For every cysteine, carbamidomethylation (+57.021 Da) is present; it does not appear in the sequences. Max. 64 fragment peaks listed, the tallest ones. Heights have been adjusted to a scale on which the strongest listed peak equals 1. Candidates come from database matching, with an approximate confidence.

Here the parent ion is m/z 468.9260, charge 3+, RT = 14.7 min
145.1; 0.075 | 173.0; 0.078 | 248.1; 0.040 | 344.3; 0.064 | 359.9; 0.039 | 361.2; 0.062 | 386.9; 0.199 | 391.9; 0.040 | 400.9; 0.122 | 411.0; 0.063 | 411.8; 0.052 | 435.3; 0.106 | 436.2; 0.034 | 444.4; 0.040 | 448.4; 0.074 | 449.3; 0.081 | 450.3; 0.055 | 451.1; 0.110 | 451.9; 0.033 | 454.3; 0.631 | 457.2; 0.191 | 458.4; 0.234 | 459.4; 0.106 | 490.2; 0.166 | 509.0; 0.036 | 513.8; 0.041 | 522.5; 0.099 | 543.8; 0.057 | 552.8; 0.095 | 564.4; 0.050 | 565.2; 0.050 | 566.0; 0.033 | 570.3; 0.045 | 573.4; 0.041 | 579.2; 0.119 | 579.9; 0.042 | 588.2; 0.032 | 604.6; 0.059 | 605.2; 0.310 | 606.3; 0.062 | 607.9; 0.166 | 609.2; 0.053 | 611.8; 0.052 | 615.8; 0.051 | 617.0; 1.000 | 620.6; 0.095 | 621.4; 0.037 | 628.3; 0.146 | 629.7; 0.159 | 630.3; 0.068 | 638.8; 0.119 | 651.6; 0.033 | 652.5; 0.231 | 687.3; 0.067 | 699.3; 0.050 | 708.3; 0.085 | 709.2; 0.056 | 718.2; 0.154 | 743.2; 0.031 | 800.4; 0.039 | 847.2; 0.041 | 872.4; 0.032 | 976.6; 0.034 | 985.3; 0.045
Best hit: TAKKEEIDELTK, 99%
Modifications: none
Matched intensity: 54%
Bonds covered: 11 of 11
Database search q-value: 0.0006
Species: Trichococcus patagoniensis
Fragment matches: y2 248.1 | y3 361.2 | y4 490.2 | y5 605.2 | y6 718.2 | y6^2 359.9 | y7 847.2 | y8 976.6 | y9^2 552.8 | y10^2 617.0 | y11^2 652.5 | y11^3 435.3 | b2 173.0 | b6 687.3 | b7 800.4 | b7^2 400.9 | b8^2 458.4 | b9^2 522.5 | b10^2 579.2 | b11^2 629.7 | y5-17 588.2 | y10-18^2 607.9 | b8-18^2 449.3 | a2 145.1 | y5 isotope 606.3

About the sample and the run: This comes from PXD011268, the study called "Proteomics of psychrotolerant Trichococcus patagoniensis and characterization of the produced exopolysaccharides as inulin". Organism: Trichococcus patagoniensis. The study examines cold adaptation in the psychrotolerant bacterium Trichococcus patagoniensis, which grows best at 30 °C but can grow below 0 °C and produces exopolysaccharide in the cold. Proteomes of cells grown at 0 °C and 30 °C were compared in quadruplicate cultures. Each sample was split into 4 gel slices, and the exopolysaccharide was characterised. Experimental condition: strain: DSM 18806T; material: cells; treatment: growth at 0 °C; extract: French press lysate, in-gel tryptic digest; fraction: gel slice c. Enzyme: trypsin. These are CID spectra acquired on LTQ Orbitrap. Fragment m/z values are accurate only to about 0.5.